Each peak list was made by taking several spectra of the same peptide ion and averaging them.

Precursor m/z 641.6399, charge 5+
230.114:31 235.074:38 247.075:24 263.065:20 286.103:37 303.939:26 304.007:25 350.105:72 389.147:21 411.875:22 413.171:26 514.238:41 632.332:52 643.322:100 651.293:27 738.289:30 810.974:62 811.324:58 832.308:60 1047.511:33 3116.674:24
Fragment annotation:
m/z 514.238: y5+
m/z 651.293: y6+
m/z 738.289: y7+
m/z 832.308: y23+++
m/z 235.074: b2+
m/z 350.105: b3+
m/z 286.103: b3-CH4SO+
m/z 413.171: internal-PEGE
Potential peptides:
  SM[Oxidation]DMTQPEGEHSAHEGM[Oxidation]EGM[Oxidation]DMSHAESAH: 0.20
  SM[Oxidation]DMTQPEGEHSAHEGMEGM[Oxidation]DM[Oxidation]SHAESAH: 0.15
  SM[Oxidation]DMTQPEGEHSAHEGM[Oxidation]EGMDM[Oxidation]SHAESAH: 0.10
  SM[Oxidation]DM[Oxidation]TQPEGEHSAHEGMEGM[Oxidation]DMSHAESAH: 0.05
Same sequence; the site is what is uncertain.

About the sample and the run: The sample material stems from Escherichia coli. Peptide fragmentation: HCD.